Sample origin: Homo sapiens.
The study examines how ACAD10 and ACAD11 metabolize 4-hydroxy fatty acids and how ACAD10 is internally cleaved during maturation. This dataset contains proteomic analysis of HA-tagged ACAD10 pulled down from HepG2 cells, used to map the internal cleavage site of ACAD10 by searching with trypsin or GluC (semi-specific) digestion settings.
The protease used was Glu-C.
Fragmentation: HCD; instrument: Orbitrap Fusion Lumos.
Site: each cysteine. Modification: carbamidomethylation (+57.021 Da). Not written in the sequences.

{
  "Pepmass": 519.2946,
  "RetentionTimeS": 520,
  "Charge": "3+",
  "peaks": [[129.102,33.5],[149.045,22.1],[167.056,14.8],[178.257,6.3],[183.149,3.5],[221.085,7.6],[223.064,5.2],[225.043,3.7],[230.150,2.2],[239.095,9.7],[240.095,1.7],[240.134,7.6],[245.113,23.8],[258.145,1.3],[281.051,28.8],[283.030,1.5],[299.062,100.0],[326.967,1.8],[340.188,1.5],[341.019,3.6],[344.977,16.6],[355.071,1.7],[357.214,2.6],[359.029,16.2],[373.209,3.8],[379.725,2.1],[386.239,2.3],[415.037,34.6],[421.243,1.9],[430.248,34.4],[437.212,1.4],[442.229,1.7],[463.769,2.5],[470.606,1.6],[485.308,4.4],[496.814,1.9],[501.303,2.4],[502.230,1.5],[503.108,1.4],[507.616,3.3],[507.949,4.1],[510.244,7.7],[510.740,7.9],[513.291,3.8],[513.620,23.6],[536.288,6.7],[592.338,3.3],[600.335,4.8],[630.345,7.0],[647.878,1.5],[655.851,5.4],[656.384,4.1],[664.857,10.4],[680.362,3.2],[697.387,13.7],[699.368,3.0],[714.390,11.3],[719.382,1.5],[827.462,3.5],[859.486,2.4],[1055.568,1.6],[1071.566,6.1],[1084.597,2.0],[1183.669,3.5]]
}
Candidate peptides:
1. KVEKPDTKEKKPE (99%)
Calculated mass: 1554.8617 Da
From protein: Large ribosomal subunit protein eL6 (RPL6, Q02878)
Species: Homo sapiens
Ion assignments:
* 245.113 = y2
* 340.188 = b3-NH3
* 357.214 = b3
* 373.209 = y3
* 379.725 = y6++
* 386.239 = KEK internal
* 421.243 = y7-H2O++
* 430.248 = y7++
* 442.229 = KPDT internal
* 463.769 = b8++
* 485.308 = b4
* 501.303 = y4
* 513.291 = p-H2O+++
* 513.620 = p-NH3+++
* 536.288 = y9++
* 592.338 = b10++
* 600.335 = y10++
* 630.345 = y5
* 647.878 = b11-NH3++
* 655.851 = y11-H2O++
* 656.384 = b11++
* 664.857 = y11++
* 680.362 = b6-NH3
* 697.387 = b6
* 699.368 = PDTKEK internal
* 714.390 = y12++
* 859.486 = y7
* 1055.568 = b9
* 1071.566 = y9
* 1183.669 = b10